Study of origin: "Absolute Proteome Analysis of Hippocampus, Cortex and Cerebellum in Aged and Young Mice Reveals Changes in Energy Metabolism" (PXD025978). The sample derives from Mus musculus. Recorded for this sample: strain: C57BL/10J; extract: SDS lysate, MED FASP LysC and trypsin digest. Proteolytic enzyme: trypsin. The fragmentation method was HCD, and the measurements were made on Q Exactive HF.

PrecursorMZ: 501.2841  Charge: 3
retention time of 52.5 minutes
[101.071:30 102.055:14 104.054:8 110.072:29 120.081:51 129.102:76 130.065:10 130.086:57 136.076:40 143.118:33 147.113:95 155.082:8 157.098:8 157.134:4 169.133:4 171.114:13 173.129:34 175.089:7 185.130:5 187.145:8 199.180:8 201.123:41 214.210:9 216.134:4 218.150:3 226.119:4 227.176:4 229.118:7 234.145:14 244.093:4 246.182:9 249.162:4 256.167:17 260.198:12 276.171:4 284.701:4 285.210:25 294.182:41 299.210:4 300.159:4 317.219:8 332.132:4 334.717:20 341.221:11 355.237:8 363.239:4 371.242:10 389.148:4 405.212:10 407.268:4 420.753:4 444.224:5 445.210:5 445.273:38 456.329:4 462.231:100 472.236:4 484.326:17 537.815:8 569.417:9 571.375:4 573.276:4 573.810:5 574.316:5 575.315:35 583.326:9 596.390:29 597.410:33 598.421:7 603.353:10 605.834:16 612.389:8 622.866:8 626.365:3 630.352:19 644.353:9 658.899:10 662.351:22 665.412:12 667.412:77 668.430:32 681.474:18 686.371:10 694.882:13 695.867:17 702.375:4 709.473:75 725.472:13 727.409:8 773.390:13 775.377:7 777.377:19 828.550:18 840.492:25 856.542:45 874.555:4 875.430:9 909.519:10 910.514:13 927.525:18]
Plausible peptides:
1) LTRLLQDSLGGNSK | 99%
Mass error: +3.0 ppm
Cleavages seen: 12 of 13
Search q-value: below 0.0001
Neutral mass: 1500.830 Da
Order not fixed by the main ion series: G11-N12
Fragment matches: 147.11 -> y(1), 234.15 -> y(2), 405.21 -> y(4), 462.23 -> y(5), 575.32 -> y(6), 662.35 -> y(7), 777.38 -> y(8), 644.35 -> y(12)^2, 694.88 -> y(13)^2, 371.24 -> b(3), 484.33 -> b(4), 597.41 -> b(5), 299.21 -> b(5)^2, 725.47 -> b(6), 363.24 -> b(6)^2, 840.49 -> b(7), 420.75 -> b(7)^2, 927.53 -> b(8), 129.10 -> y(1)-H2O, 130.09 -> y(1)-NH3, 216.13 -> y(2)-H2O, 444.22 -> y(5)-H2O, 445.21 -> y(5)-NH3, 686.37 -> y(13)-NH3^2, 909.52 -> b(8)-H2O, 910.51 -> b(8)-NH3, 187.15 -> a(2), 456.33 -> a(4), 569.42 -> a(5), 355.24 -> internal-LLQ, 101.07 -> Q immonium